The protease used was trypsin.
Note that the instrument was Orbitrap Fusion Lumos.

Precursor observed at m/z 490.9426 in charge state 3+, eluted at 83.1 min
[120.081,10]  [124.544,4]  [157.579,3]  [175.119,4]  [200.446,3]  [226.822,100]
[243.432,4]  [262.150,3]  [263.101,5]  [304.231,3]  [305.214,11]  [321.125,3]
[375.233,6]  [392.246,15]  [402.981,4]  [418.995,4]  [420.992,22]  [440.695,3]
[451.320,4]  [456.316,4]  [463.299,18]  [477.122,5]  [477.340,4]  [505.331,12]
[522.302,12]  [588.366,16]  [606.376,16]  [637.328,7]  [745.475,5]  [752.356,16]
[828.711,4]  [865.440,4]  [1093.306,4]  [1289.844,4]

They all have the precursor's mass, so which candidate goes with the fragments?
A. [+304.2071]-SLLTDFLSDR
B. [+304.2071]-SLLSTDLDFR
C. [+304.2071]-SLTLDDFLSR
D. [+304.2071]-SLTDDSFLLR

Choose C, [+304.2071]-SLTLDDFLSR. Matched fragment ions of the b and y series: 5 for A, 3 for B, 10 for C and 5 for D.

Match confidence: 99%
Fragment ions:
752.356 y6
588.366 b3-H2O
606.376 b3
392.246 b1
505.331 b2
522.302 y4
305.214 cleaved tag
120.081 immonium F
637.328 y5
375.233 y3
865.440 y7
175.119 y1
262.150 y2